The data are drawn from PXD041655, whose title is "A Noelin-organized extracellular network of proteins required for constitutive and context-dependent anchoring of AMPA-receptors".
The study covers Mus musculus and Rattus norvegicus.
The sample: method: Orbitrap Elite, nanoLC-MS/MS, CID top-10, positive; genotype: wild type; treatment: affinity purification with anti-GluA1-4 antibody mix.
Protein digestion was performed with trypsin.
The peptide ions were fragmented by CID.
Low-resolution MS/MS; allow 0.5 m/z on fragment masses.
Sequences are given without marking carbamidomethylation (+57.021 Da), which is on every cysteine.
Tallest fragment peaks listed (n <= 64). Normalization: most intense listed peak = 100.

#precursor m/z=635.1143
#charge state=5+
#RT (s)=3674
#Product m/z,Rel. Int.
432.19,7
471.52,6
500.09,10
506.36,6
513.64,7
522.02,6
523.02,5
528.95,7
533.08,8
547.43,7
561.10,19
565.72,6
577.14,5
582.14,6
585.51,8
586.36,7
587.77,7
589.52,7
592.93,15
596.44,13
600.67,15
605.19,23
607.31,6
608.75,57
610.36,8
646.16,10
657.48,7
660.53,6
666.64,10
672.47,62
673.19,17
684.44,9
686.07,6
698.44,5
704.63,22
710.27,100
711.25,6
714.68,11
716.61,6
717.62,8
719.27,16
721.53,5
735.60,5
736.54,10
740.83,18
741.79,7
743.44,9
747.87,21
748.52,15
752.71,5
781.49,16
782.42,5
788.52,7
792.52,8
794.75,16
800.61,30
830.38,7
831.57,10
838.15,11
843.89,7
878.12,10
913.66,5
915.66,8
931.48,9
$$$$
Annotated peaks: y4+ 432.19; y6+ 684.44; y7+ 831.57; y17+++ 672.47; y18+++ 710.27; y19+++ 747.87; y21+++ 800.61; y24+++ 915.66; b8+ 830.38; b9+ 931.48
Rank 1: DPSKLTMGTLLNSDRDHAFLQFHN[Deamidated]STPK (probable)
PTMs: deamidation on N24 | Theoretical neutral mass: 3170.5455 Da | Bond coverage: 9 of 27 | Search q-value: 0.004 | Species: Mus musculus | Measured neutral mass: 3170.535 Da | Order taken from the database: D1-K4, L5-M7, N12-Q21, H23-N24, S25-K28